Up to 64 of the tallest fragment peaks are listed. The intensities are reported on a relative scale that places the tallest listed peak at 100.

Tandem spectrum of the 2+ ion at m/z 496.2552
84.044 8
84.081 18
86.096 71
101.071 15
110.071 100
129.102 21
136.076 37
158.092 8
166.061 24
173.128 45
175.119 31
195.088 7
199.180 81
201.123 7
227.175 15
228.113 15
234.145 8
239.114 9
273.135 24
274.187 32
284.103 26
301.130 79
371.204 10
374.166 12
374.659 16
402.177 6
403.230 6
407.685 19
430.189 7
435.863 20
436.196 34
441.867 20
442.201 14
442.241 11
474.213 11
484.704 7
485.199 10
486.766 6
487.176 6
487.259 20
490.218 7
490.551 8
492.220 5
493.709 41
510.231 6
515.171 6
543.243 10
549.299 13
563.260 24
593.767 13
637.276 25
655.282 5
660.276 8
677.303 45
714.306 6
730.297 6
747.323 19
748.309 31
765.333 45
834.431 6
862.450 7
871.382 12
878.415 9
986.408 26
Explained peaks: [(234.145, "y2"), (371.204, "y3"), (474.213, "y4"), (637.276, "y5"), (765.333, "y6"), (878.415, "y7"), (227.175, "b2"), (129.102, "y1-H2O"), (747.323, "y6-H2O"), (748.309, "y6-NH3"), (374.166, "y6-H2O²⁺"), (374.659, "y6-NH3²⁺"), (199.180, "a2"), (84.044, "imm Q-NH3"), (84.081, "imm K-NH3"), (86.096, "imm L/I"), (101.071, "imm Q"), (110.071, "imm H"), (136.076, "imm Y")]
Putative peptide: LIQYCHSK
Confidence: firm
PTMs: none | Calculated mass: 990.4957 Da | Explained intensity: 43% | Backbone bonds with an ion: 6 of 7 | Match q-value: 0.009 | Order not fixed by the main ion series: S7-K8

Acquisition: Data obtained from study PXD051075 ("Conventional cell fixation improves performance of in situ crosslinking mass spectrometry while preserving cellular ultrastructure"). Species listed for the study: Escherichia coli and Homo sapiens. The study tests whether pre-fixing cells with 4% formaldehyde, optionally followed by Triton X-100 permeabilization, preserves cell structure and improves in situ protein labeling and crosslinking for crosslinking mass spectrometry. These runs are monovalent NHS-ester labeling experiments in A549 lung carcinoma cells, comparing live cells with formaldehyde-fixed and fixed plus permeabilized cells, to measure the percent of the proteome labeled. The sample: strain: A549; material: cells; treatment: no fixation; dose: 1 mM labeling reagent; time: 30 min labeling; medium: Ham's F-12K with 10% FBS. Proteolytic enzyme: trypsin. Fragmentation was carried out by HCD, with Orbitrap Eclipse as the instrument.